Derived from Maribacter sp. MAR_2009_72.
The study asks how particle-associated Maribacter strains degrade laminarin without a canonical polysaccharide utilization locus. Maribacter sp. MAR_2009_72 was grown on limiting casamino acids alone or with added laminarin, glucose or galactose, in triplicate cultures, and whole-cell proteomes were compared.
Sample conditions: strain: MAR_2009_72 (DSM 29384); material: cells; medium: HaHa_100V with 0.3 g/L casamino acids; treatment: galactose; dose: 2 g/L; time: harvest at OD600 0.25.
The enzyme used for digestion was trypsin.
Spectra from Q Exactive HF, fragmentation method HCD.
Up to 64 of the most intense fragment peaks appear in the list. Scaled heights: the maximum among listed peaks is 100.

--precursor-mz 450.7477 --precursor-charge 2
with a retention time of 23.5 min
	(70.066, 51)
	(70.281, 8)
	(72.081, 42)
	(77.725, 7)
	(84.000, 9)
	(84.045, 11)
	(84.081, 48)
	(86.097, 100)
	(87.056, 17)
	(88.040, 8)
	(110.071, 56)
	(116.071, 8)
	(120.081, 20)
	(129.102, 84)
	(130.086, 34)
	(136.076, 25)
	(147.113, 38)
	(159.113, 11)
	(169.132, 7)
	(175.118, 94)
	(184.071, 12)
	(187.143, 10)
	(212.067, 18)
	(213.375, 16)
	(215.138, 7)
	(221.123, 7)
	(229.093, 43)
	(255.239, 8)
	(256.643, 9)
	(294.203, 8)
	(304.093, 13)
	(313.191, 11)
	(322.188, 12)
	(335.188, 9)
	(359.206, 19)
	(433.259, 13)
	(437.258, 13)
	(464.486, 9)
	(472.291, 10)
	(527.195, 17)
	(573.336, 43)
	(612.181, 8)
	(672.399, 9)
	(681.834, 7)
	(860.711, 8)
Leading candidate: NNVTLPSR
Assignment confidence: 99%
Calculated mass: 899.4825 Da | Error: -1.8 ppm | Share of listed intensity explained: 45% | Bond coverage: 5 of 7 | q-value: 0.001 | Measured neutral mass: 899.481 Da
Assigned peaks:
	(70.066, 51) Imm-P
	(70.281, 8) unknown
	(72.081, 42) Imm-V
	(77.725, 7) unknown
	(84.000, 9) unknown
	(84.045, 11) unknown
	(84.081, 48) unknown
	(86.097, 100) Imm-L/I
	(87.056, 17) a(1)
	(88.040, 8) unknown
	(110.071, 56) unknown
	(116.071, 8) unknown
	(120.081, 20) unknown
	(129.102, 84) unknown
	(130.086, 34) unknown
	(136.076, 25) unknown
	(147.113, 38) unknown
	(159.113, 11) unknown
	(169.132, 7) unknown
	(175.118, 94) y(1)
	(184.071, 12) unknown
	(187.143, 10) internal TL-28
	(212.067, 18) b(2)-17
	(213.375, 16) unknown
	(215.138, 7) internal TL
	(221.123, 7) unknown
	(229.093, 43) b(2)
	(255.239, 8) unknown
	(256.643, 9) unknown
	(294.203, 8) unknown
	(304.093, 13) unknown
	(313.191, 11) unknown
	(322.188, 12) unknown
	(335.188, 9) unknown
	(359.206, 19) y(3)
	(433.259, 13) unknown
	(437.258, 13) unknown
	(464.486, 9) unknown
	(472.291, 10) y(4)
	(527.195, 17) unknown
	(573.336, 43) y(5)
	(612.181, 8) unknown
	(672.399, 9) y(6)
	(681.834, 7) unknown
	(860.711, 8) unknown